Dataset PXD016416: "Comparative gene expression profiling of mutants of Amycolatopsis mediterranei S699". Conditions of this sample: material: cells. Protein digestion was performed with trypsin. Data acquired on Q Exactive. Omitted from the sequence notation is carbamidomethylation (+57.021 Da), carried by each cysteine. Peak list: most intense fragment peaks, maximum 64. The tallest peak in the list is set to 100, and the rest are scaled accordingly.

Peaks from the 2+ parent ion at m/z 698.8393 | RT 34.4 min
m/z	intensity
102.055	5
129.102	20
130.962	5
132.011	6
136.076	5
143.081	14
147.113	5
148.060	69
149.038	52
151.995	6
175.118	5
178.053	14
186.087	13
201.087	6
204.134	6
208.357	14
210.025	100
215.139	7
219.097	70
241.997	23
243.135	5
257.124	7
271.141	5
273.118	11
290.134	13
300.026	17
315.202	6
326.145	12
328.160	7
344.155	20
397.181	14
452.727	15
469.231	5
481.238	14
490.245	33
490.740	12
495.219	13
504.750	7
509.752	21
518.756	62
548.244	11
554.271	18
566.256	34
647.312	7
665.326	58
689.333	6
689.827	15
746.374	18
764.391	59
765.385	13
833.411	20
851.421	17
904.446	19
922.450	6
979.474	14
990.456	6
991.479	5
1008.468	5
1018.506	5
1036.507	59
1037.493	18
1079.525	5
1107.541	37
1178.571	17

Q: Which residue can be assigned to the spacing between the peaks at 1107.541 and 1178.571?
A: With a residue mass of 71.037, alanine (A) matches the gap of 71.030.

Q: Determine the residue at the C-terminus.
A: That is glutamate (E).

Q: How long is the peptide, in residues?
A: It contains 15 residues.

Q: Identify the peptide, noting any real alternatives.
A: EVEHAVVSAGGAAAE
Match confidence: 0.99
Also possible: none found

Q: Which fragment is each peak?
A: {"148.060": "y1", "219.097": "y2", "290.134": "y3", "495.219": "b4", "566.256": "b5", "665.326": "b6", "764.391": "b7", "851.421": "b8", "979.474": "b10", "490.245": "b10^2", "1036.507": "b11", "518.756": "b11^2", "1107.541": "b12", "554.271": "b12^2", "1178.571": "b13", "201.087": "y2-H2O", "548.244": "b5-H2O", "647.312": "b6-H2O", "746.374": "b7-H2O", "833.411": "b8-H2O", "904.446": "b9-H2O", "452.727": "b9-H2O^2", "481.238": "b10-H2O^2", "509.752": "b11-H2O^2", "102.055": "a1", "689.827": "precursor-H2O^2", "143.081": "internal AA", "186.087": "internal AGG", "257.124": "internal AGGA", "271.141": "internal GAAA", "273.118": "internal SAGG"}

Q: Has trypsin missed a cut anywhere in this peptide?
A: None present.

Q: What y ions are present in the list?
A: y1, y2 and y3.

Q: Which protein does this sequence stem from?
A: L-carnitine dehydratase/bile acid-inducible protein F (RAM_13450, A0A9R0NV29), residues 143 to 157.

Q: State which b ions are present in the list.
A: b4, b5, b6, b7, b8, b10, b11, b12 and b13.